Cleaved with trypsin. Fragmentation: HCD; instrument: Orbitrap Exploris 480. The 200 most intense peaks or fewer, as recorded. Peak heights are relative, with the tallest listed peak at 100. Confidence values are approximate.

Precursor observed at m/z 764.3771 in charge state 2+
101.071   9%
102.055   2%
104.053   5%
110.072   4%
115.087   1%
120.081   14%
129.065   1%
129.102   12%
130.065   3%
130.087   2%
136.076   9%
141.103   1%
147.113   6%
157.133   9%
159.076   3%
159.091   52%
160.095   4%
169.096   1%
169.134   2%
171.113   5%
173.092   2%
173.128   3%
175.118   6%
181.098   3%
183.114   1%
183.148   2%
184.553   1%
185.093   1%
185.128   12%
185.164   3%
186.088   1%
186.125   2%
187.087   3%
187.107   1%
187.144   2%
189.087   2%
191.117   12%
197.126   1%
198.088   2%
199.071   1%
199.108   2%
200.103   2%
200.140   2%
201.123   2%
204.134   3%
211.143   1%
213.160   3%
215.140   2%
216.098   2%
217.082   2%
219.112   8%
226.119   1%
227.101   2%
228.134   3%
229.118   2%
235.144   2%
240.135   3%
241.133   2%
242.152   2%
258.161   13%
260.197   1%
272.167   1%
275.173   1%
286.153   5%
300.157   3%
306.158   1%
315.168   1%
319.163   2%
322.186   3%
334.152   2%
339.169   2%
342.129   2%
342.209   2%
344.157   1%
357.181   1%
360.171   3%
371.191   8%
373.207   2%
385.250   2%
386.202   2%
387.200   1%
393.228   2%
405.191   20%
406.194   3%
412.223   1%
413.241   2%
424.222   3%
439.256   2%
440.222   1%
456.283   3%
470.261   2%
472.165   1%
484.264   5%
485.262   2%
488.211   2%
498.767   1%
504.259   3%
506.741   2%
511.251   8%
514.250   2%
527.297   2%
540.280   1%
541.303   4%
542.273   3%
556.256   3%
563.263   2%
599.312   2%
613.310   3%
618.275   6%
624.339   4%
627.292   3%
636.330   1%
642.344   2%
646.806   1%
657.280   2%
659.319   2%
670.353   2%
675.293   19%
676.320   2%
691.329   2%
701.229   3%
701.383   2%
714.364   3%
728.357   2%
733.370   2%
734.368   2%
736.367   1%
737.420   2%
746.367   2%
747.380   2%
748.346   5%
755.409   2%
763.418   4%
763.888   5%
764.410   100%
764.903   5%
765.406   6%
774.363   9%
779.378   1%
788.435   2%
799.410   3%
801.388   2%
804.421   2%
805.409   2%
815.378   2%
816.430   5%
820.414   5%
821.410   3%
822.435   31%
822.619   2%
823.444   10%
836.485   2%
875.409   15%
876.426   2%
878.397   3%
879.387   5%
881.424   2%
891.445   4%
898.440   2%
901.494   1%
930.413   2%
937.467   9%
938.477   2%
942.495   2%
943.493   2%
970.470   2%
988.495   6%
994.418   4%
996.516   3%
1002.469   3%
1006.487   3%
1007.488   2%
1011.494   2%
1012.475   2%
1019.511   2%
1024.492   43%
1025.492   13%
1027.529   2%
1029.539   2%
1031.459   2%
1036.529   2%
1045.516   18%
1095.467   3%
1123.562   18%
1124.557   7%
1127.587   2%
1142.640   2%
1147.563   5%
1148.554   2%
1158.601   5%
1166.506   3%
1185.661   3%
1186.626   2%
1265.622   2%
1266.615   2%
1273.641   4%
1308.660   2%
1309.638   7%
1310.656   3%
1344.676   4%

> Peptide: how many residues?
13 amino acid residues.

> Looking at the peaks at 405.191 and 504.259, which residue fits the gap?
The peaks are 99.068 apart, matching valine (V) with residue mass 99.068.

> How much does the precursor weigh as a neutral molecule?
1526.740 Da, calculated as (m/z − 1.00728) × 2.

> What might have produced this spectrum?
{"AFWVSDPTLSNYK": 0.99}

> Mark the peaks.
  147.113 y1
  424.222 y3
  511.251 y4
  624.339 y5
  822.435 y7
  937.467 y8
  1024.492 y9
  1123.562 y10
  1309.638 y11
  219.112 b2
  405.191 b3
  504.259 b4
  129.102 y1-H2O
  130.087 y1-NH3
  804.421 y7-H2O
  805.409 y7-NH3
  1006.487 y9-H2O
  646.806 y11-NH3++
  191.117 a2
  169.096 int(VS-H2O)
  171.113 int(PT-CO)
  173.128 int(LS-CO)
  181.098 int(PT-H2O)
  183.114 int(LS-H2O)
  187.107 int(VS)
  187.144 int(TL-CO)
  197.126 int(TL-H2O)
  199.108 int(PT)
  201.123 int(LS)
  215.140 int(TL)
  258.161 int(WV-CO)
  286.153 int(WV)
  306.158 int(FW-CO)
  315.168 int(LSN)
  334.152 int(FW)
  488.211 int(WVSD)
  120.081 imm F
  136.076 imm Y
  159.091 imm W
  160.095 imm W isotope
  406.194 b3 isotope
  823.444 y7 isotope
  938.477 y8 isotope
  1007.488 y9-H2O isotope
  1025.492 y9 isotope
  1124.557 y10 isotope
Apparently also in the isolation window: ALADLGLTVGPSDDGK/2 at m/z 764.90, with b2 185.128, y2 204.134, y3 319.163, b4 371.191, y6 618.275, y7 675.293, y8 774.363, y9 875.409, y10 988.495, y11 1045.516, y12 1158.601